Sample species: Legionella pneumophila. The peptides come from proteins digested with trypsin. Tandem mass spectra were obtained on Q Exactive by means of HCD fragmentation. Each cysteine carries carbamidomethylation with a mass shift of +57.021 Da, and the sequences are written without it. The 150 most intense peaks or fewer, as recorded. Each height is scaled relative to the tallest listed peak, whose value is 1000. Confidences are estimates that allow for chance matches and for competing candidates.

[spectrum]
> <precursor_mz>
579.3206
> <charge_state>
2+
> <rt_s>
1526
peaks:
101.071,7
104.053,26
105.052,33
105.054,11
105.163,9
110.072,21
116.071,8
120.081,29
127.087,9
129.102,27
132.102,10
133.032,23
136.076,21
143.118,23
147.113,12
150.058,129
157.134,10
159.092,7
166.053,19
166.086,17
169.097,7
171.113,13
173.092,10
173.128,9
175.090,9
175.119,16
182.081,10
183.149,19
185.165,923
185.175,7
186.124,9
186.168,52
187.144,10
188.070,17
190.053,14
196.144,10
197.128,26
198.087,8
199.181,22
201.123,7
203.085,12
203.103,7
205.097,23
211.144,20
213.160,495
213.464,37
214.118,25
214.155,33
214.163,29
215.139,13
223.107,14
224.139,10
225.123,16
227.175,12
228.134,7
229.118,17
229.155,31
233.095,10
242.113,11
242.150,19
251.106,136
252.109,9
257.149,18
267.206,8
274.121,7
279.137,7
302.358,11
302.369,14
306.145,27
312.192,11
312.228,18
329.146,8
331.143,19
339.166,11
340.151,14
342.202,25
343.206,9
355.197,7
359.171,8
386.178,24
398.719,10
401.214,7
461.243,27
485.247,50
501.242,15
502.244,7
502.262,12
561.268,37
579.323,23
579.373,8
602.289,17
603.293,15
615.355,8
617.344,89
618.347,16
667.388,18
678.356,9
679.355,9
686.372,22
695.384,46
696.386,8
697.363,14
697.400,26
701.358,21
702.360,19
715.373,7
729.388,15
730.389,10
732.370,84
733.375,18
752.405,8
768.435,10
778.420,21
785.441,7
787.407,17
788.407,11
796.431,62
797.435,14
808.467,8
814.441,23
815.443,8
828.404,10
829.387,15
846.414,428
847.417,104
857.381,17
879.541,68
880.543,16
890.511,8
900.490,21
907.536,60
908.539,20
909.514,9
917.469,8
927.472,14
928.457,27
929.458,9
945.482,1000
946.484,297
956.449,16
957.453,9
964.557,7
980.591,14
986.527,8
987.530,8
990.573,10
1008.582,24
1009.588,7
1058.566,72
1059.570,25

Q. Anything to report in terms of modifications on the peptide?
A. Modifications to report: none.

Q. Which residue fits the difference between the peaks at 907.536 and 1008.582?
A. A gap of 101.046 fits threonine (T), residue mass 101.048.

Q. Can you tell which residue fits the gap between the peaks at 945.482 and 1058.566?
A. The peaks are 113.084 apart, matching leucine or isoleucine (L/I) with residue mass 113.084.

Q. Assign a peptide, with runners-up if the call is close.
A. VIVNDRPITM
Confidence: 0.99
Alternatives: none

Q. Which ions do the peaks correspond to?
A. 150.058 -> y1 | 251.106 -> y2 | 461.243 -> y4 | 617.344 -> y5 | 732.370 -> y6 | 846.414 -> y7 | 945.482 -> y8 | 1058.566 -> y9 | 213.160 -> b2 | 312.228 -> b3 | 697.400 -> b6 | 907.536 -> b8 | 1008.582 -> b9 | 233.095 -> y2-18 | 828.404 -> y7-18 | 829.387 -> y7-17 | 927.472 -> y8-18 | 928.457 -> y8-17 | 890.511 -> b8-17 | 990.573 -> b9-18 | 185.165 -> a2 | 879.541 -> a8 | 980.591 -> a9 | 579.323 -> parent^2+ | 183.149 -> int(PI-28) | 186.124 -> int(VN-28) | 187.144 -> int(IT-28) | 197.128 -> int(IT-18) | 211.144 -> int(PI) | 214.118 -> int(VN) | 215.139 -> int(IT) | 312.192 -> int(PIT) | 329.146 -> int(VND) | 386.178 -> int(NDR) | 485.247 -> int(VNDR) | 104.053 -> imm(M) | 186.168 -> a2 isotope | 252.109 -> y2 isotope | 618.347 -> y5 isotope | 733.375 -> y6 isotope | 847.417 -> y7 isotope | 880.543 -> a8 isotope | 908.539 -> b8 isotope | 929.458 -> y8-17 isotope | 946.484 -> y8 isotope | 1009.588 -> b9 isotope | 1059.570 -> y9 isotope

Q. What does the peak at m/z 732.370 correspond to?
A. The annotation at m/z 732.370 is y6, which stands for the last 6 residues (DRPITM), charge 1+.

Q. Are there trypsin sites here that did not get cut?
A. Missed sites: 0.

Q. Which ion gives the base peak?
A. You are looking at y8 at m/z 945.482, which corresponds to the last 8 residues (VNDRPITM), charge 1+.